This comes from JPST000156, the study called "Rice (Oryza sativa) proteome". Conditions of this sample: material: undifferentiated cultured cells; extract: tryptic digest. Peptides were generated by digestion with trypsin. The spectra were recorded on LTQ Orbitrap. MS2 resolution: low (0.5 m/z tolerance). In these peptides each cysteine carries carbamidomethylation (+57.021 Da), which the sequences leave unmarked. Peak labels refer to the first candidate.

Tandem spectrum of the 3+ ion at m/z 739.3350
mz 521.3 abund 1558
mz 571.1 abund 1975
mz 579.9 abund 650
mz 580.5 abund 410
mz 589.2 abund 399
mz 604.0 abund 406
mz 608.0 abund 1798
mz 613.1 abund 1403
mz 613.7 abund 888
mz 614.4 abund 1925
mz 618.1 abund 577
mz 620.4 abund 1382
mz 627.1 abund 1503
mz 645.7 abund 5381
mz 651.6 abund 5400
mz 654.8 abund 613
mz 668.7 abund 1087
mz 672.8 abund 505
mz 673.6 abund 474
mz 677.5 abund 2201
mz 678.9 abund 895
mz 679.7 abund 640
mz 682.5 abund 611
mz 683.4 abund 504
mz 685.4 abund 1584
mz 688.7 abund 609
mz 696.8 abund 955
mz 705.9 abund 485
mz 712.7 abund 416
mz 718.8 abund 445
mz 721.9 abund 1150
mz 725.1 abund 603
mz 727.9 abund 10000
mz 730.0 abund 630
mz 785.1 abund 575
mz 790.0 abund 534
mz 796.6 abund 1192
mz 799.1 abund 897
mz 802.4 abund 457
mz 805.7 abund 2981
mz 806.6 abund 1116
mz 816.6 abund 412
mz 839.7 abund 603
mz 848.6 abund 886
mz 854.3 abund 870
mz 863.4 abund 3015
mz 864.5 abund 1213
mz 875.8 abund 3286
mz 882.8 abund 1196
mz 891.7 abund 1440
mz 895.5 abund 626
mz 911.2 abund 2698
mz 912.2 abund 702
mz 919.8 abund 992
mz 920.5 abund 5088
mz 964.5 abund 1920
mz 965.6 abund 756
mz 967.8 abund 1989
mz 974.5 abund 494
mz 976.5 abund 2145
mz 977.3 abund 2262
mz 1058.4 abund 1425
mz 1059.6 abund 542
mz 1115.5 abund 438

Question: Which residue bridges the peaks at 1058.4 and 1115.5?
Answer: The spacing comes out at 57.1. That corresponds to glycine (G), residue mass 57.0.

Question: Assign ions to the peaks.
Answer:
521.3	y4
579.9	y10^2+
620.4	y5
627.1	b13^2+
651.6	y19^3+
672.8	y12^2+
677.5	b14^2+
696.8	b15-18^2+
705.9	b15^2+
727.9	y14-18^2+
799.1	b16^2+
805.7	y15^2+
848.6	b17^2+
863.4	y7
864.5	y7 M+1
891.7	y17^2+ or b18^2+
919.8	y18^2+
964.5	y8
965.6	y8 M+1
976.5	y19^2+
1058.4	b11
1059.6	b11 M+1
1115.5	b12

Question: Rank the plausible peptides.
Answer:
- YTIGGDHGAGEGHTGWVSCVR [almost certain, 99%]

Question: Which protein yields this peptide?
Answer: Small ribosomal subunit protein RACK1y (RACK1B, Q6L4F8), residues 153 to 173.